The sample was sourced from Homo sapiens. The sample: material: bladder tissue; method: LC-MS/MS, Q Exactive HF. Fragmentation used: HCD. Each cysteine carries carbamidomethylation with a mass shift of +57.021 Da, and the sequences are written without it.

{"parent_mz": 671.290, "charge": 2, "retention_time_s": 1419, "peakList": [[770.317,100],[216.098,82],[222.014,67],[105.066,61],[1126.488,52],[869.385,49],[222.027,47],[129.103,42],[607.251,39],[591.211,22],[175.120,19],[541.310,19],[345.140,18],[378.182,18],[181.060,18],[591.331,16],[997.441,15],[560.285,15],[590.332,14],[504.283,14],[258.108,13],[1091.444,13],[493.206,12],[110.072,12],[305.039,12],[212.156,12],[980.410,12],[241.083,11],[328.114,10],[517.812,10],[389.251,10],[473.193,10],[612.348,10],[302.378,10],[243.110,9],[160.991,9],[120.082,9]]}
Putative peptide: SQEQVYNDCAK
Certainty: 0.99
PTMs: only the fixed ones
Theoretical neutral mass: 1340.5667 Da
Bond coverage: 7 of 10
Protein's organism: Homo sapiens
Observed mass: 1340.565 Da
Identified fragments: 770.32: y6, 216.10: b2, 1126.49: y9, 869.39: y7, 129.10: y1-H2O, 607.25: y5, 345.14: b3, 378.18: y3, 997.44: y8, 258.11: internal-QE, 493.21: y4, 980.41: y8-NH3, 328.11: b3-NH3, 473.19: b4